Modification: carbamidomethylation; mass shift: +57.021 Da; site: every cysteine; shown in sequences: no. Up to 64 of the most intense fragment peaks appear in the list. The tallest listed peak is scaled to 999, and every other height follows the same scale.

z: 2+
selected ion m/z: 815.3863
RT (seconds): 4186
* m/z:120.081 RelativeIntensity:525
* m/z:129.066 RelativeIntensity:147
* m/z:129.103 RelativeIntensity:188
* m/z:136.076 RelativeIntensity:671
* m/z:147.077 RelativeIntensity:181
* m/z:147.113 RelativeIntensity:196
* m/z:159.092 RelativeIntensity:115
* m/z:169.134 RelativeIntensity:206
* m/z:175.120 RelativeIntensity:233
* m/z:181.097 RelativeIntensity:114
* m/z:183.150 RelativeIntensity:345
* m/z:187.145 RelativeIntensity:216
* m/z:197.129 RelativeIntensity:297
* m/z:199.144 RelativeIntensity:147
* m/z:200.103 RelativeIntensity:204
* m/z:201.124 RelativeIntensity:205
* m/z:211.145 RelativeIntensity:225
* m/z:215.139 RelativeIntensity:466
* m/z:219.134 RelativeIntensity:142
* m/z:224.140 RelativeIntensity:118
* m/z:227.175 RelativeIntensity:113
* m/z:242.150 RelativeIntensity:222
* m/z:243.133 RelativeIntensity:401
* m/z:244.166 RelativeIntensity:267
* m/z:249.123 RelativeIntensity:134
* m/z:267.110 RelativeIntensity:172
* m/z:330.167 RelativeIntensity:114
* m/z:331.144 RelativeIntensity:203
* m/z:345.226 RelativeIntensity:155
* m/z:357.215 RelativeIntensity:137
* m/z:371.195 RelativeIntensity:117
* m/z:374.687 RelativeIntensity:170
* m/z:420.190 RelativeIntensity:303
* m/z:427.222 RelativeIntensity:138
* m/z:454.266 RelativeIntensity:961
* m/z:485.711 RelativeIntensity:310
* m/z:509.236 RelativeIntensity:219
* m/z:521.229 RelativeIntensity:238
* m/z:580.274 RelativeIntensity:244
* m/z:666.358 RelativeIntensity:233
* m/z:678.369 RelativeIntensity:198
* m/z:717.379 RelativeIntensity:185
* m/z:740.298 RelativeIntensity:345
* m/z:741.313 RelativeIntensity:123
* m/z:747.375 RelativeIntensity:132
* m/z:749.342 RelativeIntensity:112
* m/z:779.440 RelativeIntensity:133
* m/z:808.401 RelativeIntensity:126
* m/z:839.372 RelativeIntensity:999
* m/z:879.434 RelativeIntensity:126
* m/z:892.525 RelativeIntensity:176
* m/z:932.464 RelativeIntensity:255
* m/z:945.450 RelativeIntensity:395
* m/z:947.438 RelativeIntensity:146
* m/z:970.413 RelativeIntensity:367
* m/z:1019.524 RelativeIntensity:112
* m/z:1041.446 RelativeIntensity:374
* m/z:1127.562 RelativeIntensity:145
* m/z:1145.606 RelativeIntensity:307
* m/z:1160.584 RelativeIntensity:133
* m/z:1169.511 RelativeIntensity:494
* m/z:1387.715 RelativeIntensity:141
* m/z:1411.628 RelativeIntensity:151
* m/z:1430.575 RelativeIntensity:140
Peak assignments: 201.124: y2-H2O, 219.134: y2, 267.110: b2, 330.167: y3-H2O, 331.144: ACV internal, 371.195: QLE internal, 420.190: b7²⁺, 485.711: b8²⁺, 509.236: b4, 521.229: b9²⁺, 580.274: b5, 740.298: b6, 839.372: b7, 970.413: b8, 1041.446: b9, 1169.511: b10, 1411.628: b12
Plausible peptides: {"HEEIACVMAQLELS": 0.99}
Chemical formula: C68H112N18O24S2
Calculated monoisotopic mass: 1628.7538 Da
Mass error: +2.6 ppm
Bonds covered: 9 of 13
Observed mass: 1628.758 Da
Residues the ladder does not order: H1-E2, E3-I4, L11-E12, L13-S14
Probable co-eluting peptide: SLHTNLLLMLDGSTPVCEDIGR, 3+, precursor 814.41. Ions: 175.120: y1, 345.226: y3, 666.358: b6, 779.440: b7, 892.525: b8, 945.450: y8

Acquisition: Protease for the digest: trypsin. The fragmentation method was HCD.